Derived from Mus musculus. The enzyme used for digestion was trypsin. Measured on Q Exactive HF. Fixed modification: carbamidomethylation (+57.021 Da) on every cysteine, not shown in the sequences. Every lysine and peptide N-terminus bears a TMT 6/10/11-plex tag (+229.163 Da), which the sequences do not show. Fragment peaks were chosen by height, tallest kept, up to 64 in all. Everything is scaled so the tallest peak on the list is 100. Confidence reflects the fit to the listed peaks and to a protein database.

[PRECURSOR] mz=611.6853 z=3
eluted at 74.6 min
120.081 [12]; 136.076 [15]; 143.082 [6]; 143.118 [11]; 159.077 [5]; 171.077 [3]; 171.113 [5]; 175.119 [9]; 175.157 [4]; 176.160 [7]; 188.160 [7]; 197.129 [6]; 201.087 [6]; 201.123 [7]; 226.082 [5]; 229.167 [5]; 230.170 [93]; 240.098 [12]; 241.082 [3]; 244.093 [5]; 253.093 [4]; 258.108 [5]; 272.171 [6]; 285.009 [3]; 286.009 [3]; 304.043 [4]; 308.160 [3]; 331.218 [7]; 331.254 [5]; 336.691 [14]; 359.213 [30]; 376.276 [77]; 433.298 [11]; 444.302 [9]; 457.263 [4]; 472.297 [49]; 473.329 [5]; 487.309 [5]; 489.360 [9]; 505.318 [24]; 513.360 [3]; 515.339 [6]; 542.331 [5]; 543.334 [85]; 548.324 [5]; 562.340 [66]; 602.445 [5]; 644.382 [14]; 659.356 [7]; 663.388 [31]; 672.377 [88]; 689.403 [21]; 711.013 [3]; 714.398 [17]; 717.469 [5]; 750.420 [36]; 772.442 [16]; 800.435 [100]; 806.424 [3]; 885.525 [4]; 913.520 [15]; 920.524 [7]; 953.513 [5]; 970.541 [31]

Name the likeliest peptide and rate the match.
ELAEQLGLSTGEK - 99%

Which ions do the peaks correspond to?
int. LG-28 at 143.118; int. TG at 159.077; int. LG at 171.113; int. AE at 201.087; int. LS at 201.123; cleaved tag at 230.170; int. EQ-18 at 240.098; int. EQ at 258.108; a(1) at 331.218; b(1) at 359.213; y(1) at 376.276; a(2) at 444.302; b(2) at 472.297; y(2)-18 at 487.309; y(2) at 505.318; a(3) at 515.339; b(3) at 543.334; y(3) at 562.340; a(4) at 644.382; y(4) at 663.388; b(4) at 672.377; y(5) at 750.420; a(5) at 772.442; b(5) at 800.435; a(6) at 885.525; b(6) at 913.520; y(7) at 920.524; b(7)-17 at 953.513; b(7) at 970.541

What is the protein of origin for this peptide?
Eukaryotic translation initiation factor 3 subunit G (Eif3g, Q9Z1D1), residues 181 to 193.

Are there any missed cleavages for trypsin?
It has none.

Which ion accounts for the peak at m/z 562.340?
m/z 562.340 is identified as y(3), representing the last 3 residues (GEK), charge 1+.

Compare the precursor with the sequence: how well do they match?
The error is +2.4 ppm relative to the theoretical m/z of 611.6838.